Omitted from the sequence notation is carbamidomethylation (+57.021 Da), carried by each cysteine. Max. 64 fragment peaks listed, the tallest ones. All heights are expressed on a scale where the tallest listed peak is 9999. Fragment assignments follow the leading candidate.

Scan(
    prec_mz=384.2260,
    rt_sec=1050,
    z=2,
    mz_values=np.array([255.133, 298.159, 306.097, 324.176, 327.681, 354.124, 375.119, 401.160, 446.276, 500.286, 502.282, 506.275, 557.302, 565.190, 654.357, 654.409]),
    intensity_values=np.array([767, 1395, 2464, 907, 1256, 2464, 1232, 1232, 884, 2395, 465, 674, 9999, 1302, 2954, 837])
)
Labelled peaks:
| m/z | ion |
|---|---|
| 327.68 | y6^2 |
| 500.29 | y4 |
| 557.30 | y5 |
| 654.36 | y6 |
Best hit: LPGVEPR (confidence 0.95)
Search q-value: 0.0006; Protein: Endonuclease/exonuclease/phosphatase family protein (BruAb2_0999, Q576Q6); Protein positions: 132-138; Measured neutral mass: 766.437 Da

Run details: Origin (species): Brucella abortus. The sample: material: cell lysate; extract: Strep-tag affinity pull-down of MpcA (MagStrep XT beads). Cleavage enzyme: trypsin. Spectra were acquired on timsTOF Pro.